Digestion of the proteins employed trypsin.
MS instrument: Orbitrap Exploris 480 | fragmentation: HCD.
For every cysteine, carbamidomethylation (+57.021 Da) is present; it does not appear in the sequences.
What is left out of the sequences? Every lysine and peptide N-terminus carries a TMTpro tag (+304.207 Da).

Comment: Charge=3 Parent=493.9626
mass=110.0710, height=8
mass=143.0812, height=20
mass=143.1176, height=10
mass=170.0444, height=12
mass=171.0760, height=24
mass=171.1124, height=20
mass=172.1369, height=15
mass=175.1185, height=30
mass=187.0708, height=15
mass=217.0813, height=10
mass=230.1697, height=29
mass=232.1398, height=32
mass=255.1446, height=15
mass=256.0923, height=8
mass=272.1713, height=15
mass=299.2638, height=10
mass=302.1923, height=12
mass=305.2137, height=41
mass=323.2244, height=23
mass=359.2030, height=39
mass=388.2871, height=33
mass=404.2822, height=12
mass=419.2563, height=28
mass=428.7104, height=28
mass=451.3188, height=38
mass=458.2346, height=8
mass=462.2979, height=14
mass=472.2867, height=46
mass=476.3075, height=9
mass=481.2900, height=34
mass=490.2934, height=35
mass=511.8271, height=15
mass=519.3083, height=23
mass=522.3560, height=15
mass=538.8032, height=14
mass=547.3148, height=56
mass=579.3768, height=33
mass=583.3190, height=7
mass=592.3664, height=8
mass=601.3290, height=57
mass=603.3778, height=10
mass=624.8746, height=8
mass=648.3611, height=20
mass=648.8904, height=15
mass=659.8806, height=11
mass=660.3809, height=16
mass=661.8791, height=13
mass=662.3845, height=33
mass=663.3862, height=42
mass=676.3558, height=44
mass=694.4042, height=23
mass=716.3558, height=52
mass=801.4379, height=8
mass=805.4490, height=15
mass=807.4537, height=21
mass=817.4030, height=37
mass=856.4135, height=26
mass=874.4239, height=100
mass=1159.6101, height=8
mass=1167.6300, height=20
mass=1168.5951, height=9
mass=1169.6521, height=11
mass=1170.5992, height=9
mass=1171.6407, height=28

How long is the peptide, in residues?
Length: 8 residues.

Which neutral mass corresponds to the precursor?
Take the m/z, subtract 1.00728, multiply what remains by 3, and you get 1478.866 Da.

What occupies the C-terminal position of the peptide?
R, arginine.

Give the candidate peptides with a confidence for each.
VN(+0.98)KAPEGR
Certainty: 99%
Other contenders: none

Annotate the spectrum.
175.1185	y1
232.1398	y2
305.2137	tag ion
404.2822	b1
458.2346	y4
472.2867	y6-H2O++
476.3075	b3++
481.2900	y6++
511.8271	b4++
519.3083	b2
538.8032	y7++
624.8746	b6++

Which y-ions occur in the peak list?
y1, y2, y4, y6 and y7.